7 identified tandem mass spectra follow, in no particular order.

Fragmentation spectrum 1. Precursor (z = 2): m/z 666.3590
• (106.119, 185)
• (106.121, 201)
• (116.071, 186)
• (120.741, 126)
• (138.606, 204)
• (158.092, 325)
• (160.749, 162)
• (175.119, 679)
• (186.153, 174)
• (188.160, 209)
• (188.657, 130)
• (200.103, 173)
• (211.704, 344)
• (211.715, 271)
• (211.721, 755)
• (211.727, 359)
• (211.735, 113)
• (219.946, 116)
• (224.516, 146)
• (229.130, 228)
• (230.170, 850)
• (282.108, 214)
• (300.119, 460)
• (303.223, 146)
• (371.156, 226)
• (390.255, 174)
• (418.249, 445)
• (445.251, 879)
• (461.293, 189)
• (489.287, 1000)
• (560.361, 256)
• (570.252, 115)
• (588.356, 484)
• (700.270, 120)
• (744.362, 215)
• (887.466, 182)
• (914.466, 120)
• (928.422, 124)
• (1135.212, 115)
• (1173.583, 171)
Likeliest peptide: (tmt)-TSAVPSDAQAR
Chance of being right: 0.99
PTMs: a TMT 6/10/11-plex tag on the N-terminus | Calculated mass: 1330.7044 Da | Mass error: -0.7 ppm | Measured neutral mass: 1330.703 Da
Peak annotations:
• (106.119, 185) (?)
• (106.121, 201) (?)
• (116.071, 186) (?)
• (120.741, 126) (?)
• (138.606, 204) (?)
• (158.092, 325) (y1-NH3)
• (160.749, 162) (?)
• (175.119, 679) (y1)
• (186.153, 174) (?)
• (188.160, 209) (?)
• (188.657, 130) (?)
• (200.103, 173) (AQ internal)
• (211.704, 344) (?)
• (211.715, 271) (?)
• (211.721, 755) (?)
• (211.727, 359) (?)
• (211.735, 113) (?)
• (219.946, 116) (?)
• (224.516, 146) (?)
• (229.130, 228) (y2-NH3)
• (230.170, 850) (whole tag)
• (282.108, 214) (PSD-H2O internal)
• (300.119, 460) (PSD internal)
• (303.223, 146) (a1)
• (371.156, 226) (PSDA internal)
• (390.255, 174) (a2)
• (418.249, 445) (b2)
• (445.251, 879) (y4)
• (461.293, 189) (a3)
• (489.287, 1000) (b3)
• (560.361, 256) (a4)
• (570.252, 115) (PSDAQA internal)
• (588.356, 484) (b4)
• (700.270, 120) (?)
• (744.362, 215) (y7)
• (887.466, 182) (b7)
• (914.466, 120) (y9)
• (928.422, 124) (?)
• (1135.212, 115) (?)
• (1173.583, 171) (?)

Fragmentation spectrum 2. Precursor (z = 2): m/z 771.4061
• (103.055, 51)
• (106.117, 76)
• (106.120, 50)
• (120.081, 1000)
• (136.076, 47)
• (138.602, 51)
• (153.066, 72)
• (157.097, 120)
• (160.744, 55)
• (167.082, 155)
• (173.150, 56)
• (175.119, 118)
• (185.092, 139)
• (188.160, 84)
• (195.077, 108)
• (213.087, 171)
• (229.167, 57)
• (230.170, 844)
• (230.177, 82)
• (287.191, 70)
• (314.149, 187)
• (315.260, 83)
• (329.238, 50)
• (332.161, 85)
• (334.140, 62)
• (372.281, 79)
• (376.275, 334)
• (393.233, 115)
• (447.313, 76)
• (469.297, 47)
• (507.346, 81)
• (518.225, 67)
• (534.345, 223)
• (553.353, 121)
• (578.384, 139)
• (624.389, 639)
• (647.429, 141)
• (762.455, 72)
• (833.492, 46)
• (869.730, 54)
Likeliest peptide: (ac)-STFPSFADISAK(tmt)
Chance of being right: 0.99
PTMs: acetylation on the N-terminus and a TMT 6/10/11-plex tag on K12 | Calculated mass: 1540.7976 Da | Mass error: +0.0 ppm | Organism: Drosophila melanogaster | Measured neutral mass: 1540.798 Da
Peak annotations:
• (103.055, 51) (?)
• (106.117, 76) (?)
• (106.120, 50) (?)
• (120.081, 1000) (imm(F))
• (136.076, 47) (?)
• (138.602, 51) (?)
• (153.066, 72) (?)
• (157.097, 120) (?)
• (160.744, 55) (?)
• (167.082, 155) (?)
• (173.150, 56) (?)
• (175.119, 118) (?)
• (185.092, 139) (?)
• (188.160, 84) (?)
• (195.077, 108) (?)
• (213.087, 171) (b2-H2O)
• (229.167, 57) (?)
• (230.170, 844) (whole tag)
• (230.177, 82) (?)
• (287.191, 70) (?)
• (314.149, 187) (FPS-H2O internal)
• (315.260, 83) (?)
• (329.238, 50) (?)
• (332.161, 85) (FPS internal)
• (334.140, 62) (FAD internal)
• (372.281, 79) (?)
• (376.275, 334) (y1)
• (393.233, 115) (?)
• (447.313, 76) (y2)
• (469.297, 47) (?)
• (507.346, 81) (?)
• (518.225, 67) (PSFAD internal)
• (534.345, 223) (y3)
• (553.353, 121) (?)
• (578.384, 139) (?)
• (624.389, 639) (?)
• (647.429, 141) (y4)
• (762.455, 72) (y5)
• (833.492, 46) (y6)
• (869.730, 54) (?)

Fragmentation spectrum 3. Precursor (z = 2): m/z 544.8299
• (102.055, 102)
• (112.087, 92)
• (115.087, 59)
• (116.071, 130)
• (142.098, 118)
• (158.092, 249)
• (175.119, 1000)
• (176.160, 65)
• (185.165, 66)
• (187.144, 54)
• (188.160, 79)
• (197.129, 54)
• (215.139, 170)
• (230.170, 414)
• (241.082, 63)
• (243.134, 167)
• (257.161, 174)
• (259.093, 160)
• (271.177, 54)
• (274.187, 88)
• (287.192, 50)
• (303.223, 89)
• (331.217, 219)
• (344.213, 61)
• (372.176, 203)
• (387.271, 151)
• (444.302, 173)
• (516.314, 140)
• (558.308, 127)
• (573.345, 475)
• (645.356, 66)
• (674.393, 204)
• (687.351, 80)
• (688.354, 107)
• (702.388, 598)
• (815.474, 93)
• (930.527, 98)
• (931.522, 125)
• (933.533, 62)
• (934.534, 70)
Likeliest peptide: (tmt)-TIEEIVR
Chance of being right: 0.99
PTMs: a TMT 6/10/11-plex tag on the N-terminus | Calculated mass: 1087.6440 Da | Mass error: +1.1 ppm | Organism: Drosophila melanogaster | Measured neutral mass: 1087.645 Da
Peak annotations:
• (102.055, 102) (imm(E))
• (112.087, 92) (imm(R-NH3))
• (115.087, 59) (?)
• (116.071, 130) (?)
• (142.098, 118) (?)
• (158.092, 249) (y1-NH3)
• (175.119, 1000) (y1)
• (176.160, 65) (?)
• (185.165, 66) (?)
• (187.144, 54) (?)
• (188.160, 79) (?)
• (197.129, 54) (?)
• (215.139, 170) (IE-CO internal)
• (230.170, 414) (whole tag)
• (241.082, 63) (EE-H2O internal)
• (243.134, 167) (IE internal)
• (257.161, 174) (y2-NH3)
• (259.093, 160) (EE internal)
• (271.177, 54) (?)
• (274.187, 88) (y2)
• (287.192, 50) (?)
• (303.223, 89) (a1)
• (331.217, 219) (b1)
• (344.213, 61) (?)
• (372.176, 203) (IEE internal)
• (387.271, 151) (y3)
• (444.302, 173) (b2)
• (516.314, 140) (y4)
• (558.308, 127) (?)
• (573.345, 475) (b3)
• (645.356, 66) (y5)
• (674.393, 204) (a4)
• (687.351, 80) (?)
• (688.354, 107) (?)
• (702.388, 598) (b4)
• (815.474, 93) (b5)
• (930.527, 98) (?)
• (931.522, 125) (?)
• (933.533, 62) (?)
• (934.534, 70) (?)

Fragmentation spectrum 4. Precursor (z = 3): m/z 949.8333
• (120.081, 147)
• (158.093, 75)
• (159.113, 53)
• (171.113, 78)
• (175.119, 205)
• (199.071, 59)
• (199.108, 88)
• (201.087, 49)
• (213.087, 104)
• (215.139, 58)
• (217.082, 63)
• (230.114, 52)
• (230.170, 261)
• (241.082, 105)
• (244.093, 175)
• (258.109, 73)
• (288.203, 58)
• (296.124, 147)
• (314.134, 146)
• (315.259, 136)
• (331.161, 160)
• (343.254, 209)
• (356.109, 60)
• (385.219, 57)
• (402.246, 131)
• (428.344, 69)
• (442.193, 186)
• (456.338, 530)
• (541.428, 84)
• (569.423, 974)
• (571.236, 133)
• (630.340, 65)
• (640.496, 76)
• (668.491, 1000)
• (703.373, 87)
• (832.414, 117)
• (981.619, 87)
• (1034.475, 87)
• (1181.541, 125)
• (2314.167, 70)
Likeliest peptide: (tmt)-ILLVPTDQEIESVFSDETAENLR
Chance of being right: 0.99
PTMs: a TMT 6/10/11-plex tag on the N-terminus | Calculated mass: 2846.4752 Da | Mass error: +1.0 ppm | Organism: Drosophila melanogaster | Measured neutral mass: 2846.478 Da
Peak annotations:
• (120.081, 147) (imm(F))
• (158.093, 75) (y1-NH3)
• (159.113, 53) (?)
• (171.113, 78) (PT-CO internal)
• (175.119, 205) (y1)
• (199.071, 59) (TD-H2O internal)
• (199.108, 88) (PT internal)
• (201.087, 49) (AE internal)
• (213.087, 104) (?)
• (215.139, 58) (?)
• (217.082, 63) (TD internal)
• (230.114, 52) (QE-CO internal)
• (230.170, 261) (whole tag)
• (241.082, 105) (?)
• (244.093, 175) (DQ internal)
• (258.109, 73) (QE internal)
• (288.203, 58) (y2)
• (296.124, 147) (PTD-H2O internal)
• (314.134, 146) (PTD internal)
• (315.259, 136) (a1)
• (331.161, 160) (?)
• (343.254, 209) (b1)
• (356.109, 60) (?)
• (385.219, 57) (y3-NH3)
• (402.246, 131) (y3)
• (428.344, 69) (a2)
• (442.193, 186) (PTDQ internal)
• (456.338, 530) (b2)
• (541.428, 84) (a3)
• (569.423, 974) (b3)
• (571.236, 133) (PTDQE internal)
• (630.340, 65) (?)
• (640.496, 76) (a4)
• (668.491, 1000) (b4)
• (703.373, 87) (y6)
• (832.414, 117) (y7)
• (981.619, 87) (b7)
• (1034.475, 87) (y9)
• (1181.541, 125) (y10)
• (2314.167, 70) (?)

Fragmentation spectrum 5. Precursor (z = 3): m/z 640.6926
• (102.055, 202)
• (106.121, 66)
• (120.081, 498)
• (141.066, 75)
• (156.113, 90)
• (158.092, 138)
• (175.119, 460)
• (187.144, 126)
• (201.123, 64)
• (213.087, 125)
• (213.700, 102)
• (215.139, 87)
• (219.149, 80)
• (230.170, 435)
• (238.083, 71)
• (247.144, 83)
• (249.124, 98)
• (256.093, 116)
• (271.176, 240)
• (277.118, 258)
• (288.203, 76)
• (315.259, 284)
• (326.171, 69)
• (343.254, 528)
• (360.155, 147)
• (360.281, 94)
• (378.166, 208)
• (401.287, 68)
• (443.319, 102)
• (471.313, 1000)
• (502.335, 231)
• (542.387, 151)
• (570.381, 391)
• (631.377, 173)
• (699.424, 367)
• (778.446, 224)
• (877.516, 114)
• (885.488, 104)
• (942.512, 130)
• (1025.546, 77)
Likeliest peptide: (tmt)-IQVEADGTVFETILR
Chance of being right: 0.99
PTMs: a TMT 6/10/11-plex tag on the N-terminus | Calculated mass: 1919.0567 Da | Mass error: -0.4 ppm | Measured neutral mass: 1919.056 Da
Peak annotations:
• (102.055, 202) (imm(E))
• (106.121, 66) (?)
• (120.081, 498) (imm(F))
• (141.066, 75) (?)
• (156.113, 90) (?)
• (158.092, 138) (y1-NH3)
• (175.119, 460) (y1)
• (187.144, 126) (TI-CO internal)
• (201.123, 64) (TV internal)
• (213.087, 125) (?)
• (213.700, 102) (?)
• (215.139, 87) (TI internal)
• (219.149, 80) (VF-CO internal)
• (230.170, 435) (whole tag)
• (238.083, 71) (?)
• (247.144, 83) (VF internal)
• (249.124, 98) (FE-CO internal)
• (256.093, 116) (?)
• (271.176, 240) (y2-NH3)
• (277.118, 258) (FE internal)
• (288.203, 76) (y2)
• (315.259, 284) (a1)
• (326.171, 69) (?)
• (343.254, 528) (b1)
• (360.155, 147) (FET-H2O internal)
• (360.281, 94) (?)
• (378.166, 208) (FET internal)
• (401.287, 68) (y3)
• (443.319, 102) (a2)
• (471.313, 1000) (b2)
• (502.335, 231) (y4)
• (542.387, 151) (a3)
• (570.381, 391) (b3)
• (631.377, 173) (y5)
• (699.424, 367) (b4)
• (778.446, 224) (y6)
• (877.516, 114) (y7)
• (885.488, 104) (b6)
• (942.512, 130) (b7)
• (1025.546, 77) (b8-H2O)

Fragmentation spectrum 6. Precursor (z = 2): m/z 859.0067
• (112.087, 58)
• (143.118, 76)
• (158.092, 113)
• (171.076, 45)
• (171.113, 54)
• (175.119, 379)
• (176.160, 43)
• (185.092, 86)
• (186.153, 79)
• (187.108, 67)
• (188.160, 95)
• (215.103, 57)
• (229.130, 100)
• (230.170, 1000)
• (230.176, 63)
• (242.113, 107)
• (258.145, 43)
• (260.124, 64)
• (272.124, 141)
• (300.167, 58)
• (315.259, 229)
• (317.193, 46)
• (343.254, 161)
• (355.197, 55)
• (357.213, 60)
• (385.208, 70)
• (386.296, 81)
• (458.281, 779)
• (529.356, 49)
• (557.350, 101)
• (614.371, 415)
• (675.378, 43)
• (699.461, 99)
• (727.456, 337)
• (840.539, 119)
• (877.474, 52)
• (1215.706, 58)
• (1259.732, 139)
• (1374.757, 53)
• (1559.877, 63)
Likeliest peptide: (tmt)-IDVGILTTGLSTAAR
Chance of being right: 0.99
PTMs: a TMT 6/10/11-plex tag on the N-terminus | Calculated mass: 1715.9984 Da | Mass error: +0.2 ppm | Organism: Drosophila melanogaster | Measured neutral mass: 1715.999 Da
Peak annotations:
• (112.087, 58) (imm(R-NH3))
• (143.118, 76) (GI-CO internal)
• (158.092, 113) (y1-NH3)
• (171.076, 45) (?)
• (171.113, 54) (GI internal)
• (175.119, 379) (y1)
• (176.160, 43) (?)
• (185.092, 86) (?)
• (186.153, 79) (?)
• (187.108, 67) (DV-CO internal)
• (188.160, 95) (?)
• (215.103, 57) (DV internal)
• (229.130, 100) (y2-NH3)
• (230.170, 1000) (whole tag)
• (230.176, 63) (?)
• (242.113, 107) (TTG-H2O internal)
• (258.145, 43) (GLS internal)
• (260.124, 64) (TTG internal)
• (272.124, 141) (DVG internal)
• (300.167, 58) (y3-NH3)
• (315.259, 229) (a1)
• (317.193, 46) (y3)
• (343.254, 161) (b1)
• (355.197, 55) (?)
• (357.213, 60) (?)
• (385.208, 70) (DVGI internal)
• (386.296, 81) (?)
• (458.281, 779) (b2)
• (529.356, 49) (a3)
• (557.350, 101) (b3)
• (614.371, 415) (b4)
• (675.378, 43) (y7)
• (699.461, 99) (a5)
• (727.456, 337) (b5)
• (840.539, 119) (b6)
• (877.474, 52) (y9)
• (1215.706, 58) (?)
• (1259.732, 139) (y13)
• (1374.757, 53) (y14)
• (1559.877, 63) (?)

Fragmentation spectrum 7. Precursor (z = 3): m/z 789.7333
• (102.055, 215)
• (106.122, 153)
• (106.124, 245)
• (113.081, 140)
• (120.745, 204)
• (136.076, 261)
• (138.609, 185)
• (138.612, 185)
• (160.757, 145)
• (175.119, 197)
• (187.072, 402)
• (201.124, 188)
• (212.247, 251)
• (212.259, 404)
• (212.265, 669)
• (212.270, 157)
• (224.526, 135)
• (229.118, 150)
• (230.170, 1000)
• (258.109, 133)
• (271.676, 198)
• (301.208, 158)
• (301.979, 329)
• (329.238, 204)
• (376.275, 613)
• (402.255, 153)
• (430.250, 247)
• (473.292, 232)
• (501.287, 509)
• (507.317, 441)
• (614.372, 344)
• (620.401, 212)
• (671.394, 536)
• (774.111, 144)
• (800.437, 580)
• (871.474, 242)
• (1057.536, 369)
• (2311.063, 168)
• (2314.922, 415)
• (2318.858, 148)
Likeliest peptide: (tmt)-AEALGEAGEVEDSMELMK(tmt)
Chance of being right: 0.99
PTMs: a TMT 6/10/11-plex tag on the N-terminus and a TMT 6/10/11-plex tag on K18 | Calculated mass: 2366.1751 Da | Mass error: +1.3 ppm | Organism: Drosophila melanogaster | Measured neutral mass: 2366.178 Da
Peak annotations:
• (102.055, 215) (imm(E))
• (106.122, 153) (?)
• (106.124, 245) (?)
• (113.081, 140) (?)
• (120.745, 204) (?)
• (136.076, 261) (?)
• (138.609, 185) (?)
• (138.612, 185) (?)
• (160.757, 145) (?)
• (175.119, 197) (?)
• (187.072, 402) (?)
• (201.124, 188) (?)
• (212.247, 251) (?)
• (212.259, 404) (?)
• (212.265, 669) (?)
• (212.270, 157) (?)
• (224.526, 135) (?)
• (229.118, 150) (?)
• (230.170, 1000) (whole tag)
• (258.109, 133) (GEA internal)
• (271.676, 198) (?)
• (301.208, 158) (b1)
• (301.979, 329) (?)
• (329.238, 204) (?)
• (376.275, 613) (y1)
• (402.255, 153) (a2)
• (430.250, 247) (b2)
• (473.292, 232) (a3)
• (501.287, 509) (b3)
• (507.317, 441) (y2)
• (614.372, 344) (b4)
• (620.401, 212) (y3)
• (671.394, 536) (b5)
• (774.111, 144) (?)
• (800.437, 580) (b6)
• (871.474, 242) (b7)
• (1057.536, 369) (b9)
• (2311.063, 168) (?)
• (2314.922, 415) (?)
• (2318.858, 148) (?)

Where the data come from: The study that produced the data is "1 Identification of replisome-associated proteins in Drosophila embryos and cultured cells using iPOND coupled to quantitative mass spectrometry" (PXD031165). organism=Drosophila melanogaster. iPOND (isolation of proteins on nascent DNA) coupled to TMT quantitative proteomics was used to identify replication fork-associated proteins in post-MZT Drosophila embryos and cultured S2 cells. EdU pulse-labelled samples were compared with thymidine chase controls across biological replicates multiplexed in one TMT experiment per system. The proteins were cleaved with trypsin. Tandem mass spectra were obtained by HCD.